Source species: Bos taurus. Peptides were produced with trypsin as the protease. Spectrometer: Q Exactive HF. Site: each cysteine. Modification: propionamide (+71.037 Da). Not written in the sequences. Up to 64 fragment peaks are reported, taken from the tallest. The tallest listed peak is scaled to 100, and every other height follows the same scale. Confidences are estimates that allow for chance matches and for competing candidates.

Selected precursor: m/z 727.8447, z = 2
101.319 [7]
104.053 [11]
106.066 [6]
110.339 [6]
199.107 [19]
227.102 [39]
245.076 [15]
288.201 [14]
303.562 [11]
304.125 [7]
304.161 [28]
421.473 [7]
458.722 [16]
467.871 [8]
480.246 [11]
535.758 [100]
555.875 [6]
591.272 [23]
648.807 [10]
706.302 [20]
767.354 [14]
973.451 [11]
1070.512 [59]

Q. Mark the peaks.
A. y2 +ER at 304.161; y5 +ATD at 591.272; y6 +N(+0.98) at 706.302; y8 2+ +PL at 458.722; y9 +G at 973.451; y10 +P at 1070.512; y10 2+ at 535.758; y12 2+ +PE at 648.807; internal TP at 199.107; internal PE at 227.102; internal DE at 245.076; internal PGPLN(+0.98) at 480.246

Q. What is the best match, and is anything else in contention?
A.
#1 GTPEPGPLN(+0.98)ATDER, 0.99